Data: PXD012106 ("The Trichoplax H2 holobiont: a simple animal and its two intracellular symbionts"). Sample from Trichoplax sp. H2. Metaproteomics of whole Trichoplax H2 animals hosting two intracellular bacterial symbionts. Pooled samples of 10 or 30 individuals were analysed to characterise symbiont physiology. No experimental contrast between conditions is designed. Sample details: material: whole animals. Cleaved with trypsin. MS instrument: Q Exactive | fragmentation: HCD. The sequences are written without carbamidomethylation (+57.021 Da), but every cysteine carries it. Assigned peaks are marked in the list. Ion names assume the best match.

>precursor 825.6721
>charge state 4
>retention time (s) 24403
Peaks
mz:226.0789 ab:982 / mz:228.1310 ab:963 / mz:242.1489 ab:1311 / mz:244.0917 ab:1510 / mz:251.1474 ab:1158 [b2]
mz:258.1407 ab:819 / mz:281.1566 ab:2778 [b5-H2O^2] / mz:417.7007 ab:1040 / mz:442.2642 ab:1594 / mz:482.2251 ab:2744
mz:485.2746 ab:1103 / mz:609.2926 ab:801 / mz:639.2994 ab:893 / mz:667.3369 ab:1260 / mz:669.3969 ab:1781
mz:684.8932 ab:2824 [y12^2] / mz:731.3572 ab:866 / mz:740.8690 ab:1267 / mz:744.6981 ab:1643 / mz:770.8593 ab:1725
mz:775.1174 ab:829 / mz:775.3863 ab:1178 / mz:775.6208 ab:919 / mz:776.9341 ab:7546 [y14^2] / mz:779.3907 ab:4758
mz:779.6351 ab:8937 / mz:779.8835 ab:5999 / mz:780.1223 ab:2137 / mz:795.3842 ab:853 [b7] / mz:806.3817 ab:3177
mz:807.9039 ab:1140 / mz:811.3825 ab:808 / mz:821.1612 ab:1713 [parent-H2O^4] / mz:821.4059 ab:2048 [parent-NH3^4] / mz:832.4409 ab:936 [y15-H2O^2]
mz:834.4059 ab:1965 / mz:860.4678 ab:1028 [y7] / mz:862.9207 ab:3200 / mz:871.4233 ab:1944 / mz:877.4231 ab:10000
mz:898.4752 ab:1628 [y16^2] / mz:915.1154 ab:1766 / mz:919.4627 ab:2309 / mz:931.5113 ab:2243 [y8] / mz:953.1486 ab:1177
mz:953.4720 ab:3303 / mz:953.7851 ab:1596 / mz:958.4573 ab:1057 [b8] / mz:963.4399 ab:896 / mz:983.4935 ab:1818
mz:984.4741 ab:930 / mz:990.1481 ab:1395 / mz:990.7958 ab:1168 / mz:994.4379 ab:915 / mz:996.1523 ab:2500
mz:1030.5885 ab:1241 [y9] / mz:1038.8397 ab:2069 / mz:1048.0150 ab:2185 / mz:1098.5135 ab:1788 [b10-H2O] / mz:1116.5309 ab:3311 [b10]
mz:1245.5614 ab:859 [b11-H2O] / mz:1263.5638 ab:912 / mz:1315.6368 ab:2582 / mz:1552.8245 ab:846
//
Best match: LHLQSTDYGTFLQNEPSPLQVATIDDKLR, 90% or AIKENLPTAEHEQLLATTFIDEASDRTER isolated at M+1, 5%
More than one sequence is compatible with the scan.
Calculated monoisotopic mass: 3298.6834 Da; Explained intensity: 25%; Bonds covered: 10 of 28; From protein: V-type proton ATPase subunit (TRIADDRAFT_37067, B3RJ29); Residues: 46-74; Neutral mass: 3298.659 Da